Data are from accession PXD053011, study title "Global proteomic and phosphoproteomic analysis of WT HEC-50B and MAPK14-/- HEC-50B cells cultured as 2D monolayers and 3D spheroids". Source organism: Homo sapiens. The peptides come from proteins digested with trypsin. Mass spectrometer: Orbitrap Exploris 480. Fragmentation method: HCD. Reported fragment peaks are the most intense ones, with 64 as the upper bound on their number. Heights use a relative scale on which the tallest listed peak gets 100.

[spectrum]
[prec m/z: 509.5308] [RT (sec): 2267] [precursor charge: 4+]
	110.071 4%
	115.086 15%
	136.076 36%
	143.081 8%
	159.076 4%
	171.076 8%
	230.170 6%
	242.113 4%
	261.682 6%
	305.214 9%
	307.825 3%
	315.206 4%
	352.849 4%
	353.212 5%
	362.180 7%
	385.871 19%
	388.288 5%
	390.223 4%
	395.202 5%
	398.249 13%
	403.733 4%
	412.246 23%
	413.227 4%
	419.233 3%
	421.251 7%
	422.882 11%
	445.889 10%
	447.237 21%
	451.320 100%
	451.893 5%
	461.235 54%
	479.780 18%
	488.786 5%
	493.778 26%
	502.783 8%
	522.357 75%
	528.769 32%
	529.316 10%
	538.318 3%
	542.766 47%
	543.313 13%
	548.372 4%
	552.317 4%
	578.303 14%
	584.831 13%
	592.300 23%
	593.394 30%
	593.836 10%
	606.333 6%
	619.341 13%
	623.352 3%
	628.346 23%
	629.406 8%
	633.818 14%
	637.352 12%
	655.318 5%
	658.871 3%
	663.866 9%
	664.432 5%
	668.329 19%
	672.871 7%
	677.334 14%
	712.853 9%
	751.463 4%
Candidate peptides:
1. (tmtpro)-RVS(ph)GHYVTSAAAK(tmtpro) - 99%
Calculated mass: 2034.0909 Da
Source protein: Cordon-bleu protein-like 1 (COBLL1, Q53SF7)
Protein positions: 874-886
Protein's organism: Homo sapiens
Labelled peaks:
110.07  imm(H)
115.09  internal AA-CO
136.08  imm(Y)
143.08  internal AA
159.08  internal SA
261.68  y2++
305.21  tag ion
307.83  b5+++
315.21  b3-H3PO4++
362.18  b6+++
395.20  b7+++
412.25  b5-H3PO4++
451.32  y1+
461.24  b5++
493.78  b6-H3PO4++
522.36  y2+
542.77  b6++
543.31  b7-H3PO4++
592.30  b7++
593.39  y3+
593.84  b8-H3PO4++
629.41  b3-H3PO4+
633.82  b8-H2O++
637.35  b9-H3PO4++
664.43  y4+
672.87  b10-H3PO4++
677.33  b9-H2O++
712.85  b10-H2O++
751.46  y5+